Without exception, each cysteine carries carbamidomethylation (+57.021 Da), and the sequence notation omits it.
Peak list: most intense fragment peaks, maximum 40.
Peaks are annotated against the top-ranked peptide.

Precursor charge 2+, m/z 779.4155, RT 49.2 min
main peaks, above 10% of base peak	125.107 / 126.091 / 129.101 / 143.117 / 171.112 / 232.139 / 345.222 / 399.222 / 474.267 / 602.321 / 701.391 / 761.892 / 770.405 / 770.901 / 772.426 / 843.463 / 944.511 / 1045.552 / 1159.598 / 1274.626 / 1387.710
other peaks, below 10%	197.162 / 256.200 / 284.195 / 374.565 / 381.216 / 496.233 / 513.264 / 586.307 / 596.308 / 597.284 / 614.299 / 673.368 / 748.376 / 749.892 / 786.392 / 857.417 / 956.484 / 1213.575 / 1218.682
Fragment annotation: 143.117 -> a1+; 171.112 -> b1+; 232.139 -> y2+; 256.200 -> a2+; 284.195 -> b2+; 345.222 -> y3+; 399.222 -> b3+; 474.267 -> y4+; 496.233 -> b4-NH3+; 513.264 -> b4+; 597.284 -> b5-NH3+; 602.321 -> y5+; 701.391 -> y6+; 770.405 -> prec-H2O++; 770.901 -> prec-NH3++; 772.426 -> y7+; 786.392 -> b7+; 843.463 -> y8+; 944.511 -> y9+; 1045.552 -> y10+; 1159.598 -> y11+; 1274.626 -> y12+; 1387.710 -> y13+
Candidate peptides:
1) (ac)-KLDNTTAAVQELGR 99%
Chemical formula: C65H112N20O24 | Calculated monoisotopic mass: 1556.8158 Da | Explained intensity: 81% | From protein: Early endosome antigen 1 (EEA1, Q15075) | Protein positions: 1319-1332 | Protein's organism: Homo sapiens | Precursor neutral mass: 1556.816 Da | Order not shown by the fragments: G13-R14

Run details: This one is from Homo sapiens. Proteins were proteolysed with trypsin. The fragmentation method was HCD.